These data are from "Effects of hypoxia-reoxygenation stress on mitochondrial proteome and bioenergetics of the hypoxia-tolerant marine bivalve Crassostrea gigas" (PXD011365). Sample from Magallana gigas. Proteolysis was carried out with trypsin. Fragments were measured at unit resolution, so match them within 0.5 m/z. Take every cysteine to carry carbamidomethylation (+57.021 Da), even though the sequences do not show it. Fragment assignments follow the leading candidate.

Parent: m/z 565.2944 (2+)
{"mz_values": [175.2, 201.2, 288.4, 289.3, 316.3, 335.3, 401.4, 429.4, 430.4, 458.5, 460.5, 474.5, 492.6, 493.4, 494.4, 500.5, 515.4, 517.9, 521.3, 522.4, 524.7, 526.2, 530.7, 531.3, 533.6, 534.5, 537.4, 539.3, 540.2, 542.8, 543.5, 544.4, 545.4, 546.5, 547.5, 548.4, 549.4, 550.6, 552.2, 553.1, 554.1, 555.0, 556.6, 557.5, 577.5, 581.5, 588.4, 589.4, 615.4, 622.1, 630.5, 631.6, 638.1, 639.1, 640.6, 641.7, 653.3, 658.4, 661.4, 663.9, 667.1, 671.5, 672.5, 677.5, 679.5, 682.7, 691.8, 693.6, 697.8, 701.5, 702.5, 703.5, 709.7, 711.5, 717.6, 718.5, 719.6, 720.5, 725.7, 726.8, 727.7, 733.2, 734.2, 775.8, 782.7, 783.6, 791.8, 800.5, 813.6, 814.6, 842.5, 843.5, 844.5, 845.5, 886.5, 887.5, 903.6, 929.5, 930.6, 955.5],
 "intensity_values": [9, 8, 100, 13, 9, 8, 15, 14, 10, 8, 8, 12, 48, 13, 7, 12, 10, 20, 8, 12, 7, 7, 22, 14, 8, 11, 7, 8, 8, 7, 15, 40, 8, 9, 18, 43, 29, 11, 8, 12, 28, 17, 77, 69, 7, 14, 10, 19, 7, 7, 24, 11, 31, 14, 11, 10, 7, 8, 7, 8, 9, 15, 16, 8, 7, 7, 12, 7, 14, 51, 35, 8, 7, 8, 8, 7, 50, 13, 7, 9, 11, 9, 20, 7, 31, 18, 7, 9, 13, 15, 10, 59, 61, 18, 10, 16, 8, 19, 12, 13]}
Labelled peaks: y1 +R at 175.2; y2 +L at 288.4; y4 +QV at 515.4; y5 +D at 630.5; y6 +A at 701.5; y7 +I at 814.6; y8 +D at 929.5; b2 +AE at 201.2; b3 +D at 316.3; b4 +I at 429.4; b5 +A at 500.5; b6 +D at 615.4; b8 +QV at 842.5; b9 +L at 955.5; precursor-H2O 2+ at 556.6; y5 isotope at 631.6; y8 isotope at 930.6
Likeliest peptide: AEDIADQVLR (99%)
Modifications: none | Elemental formula: C47H80N14O18 | Calculated monoisotopic mass: 1128.5775 Da | Mass error: -2.9 ppm | Explained intensity: 24% | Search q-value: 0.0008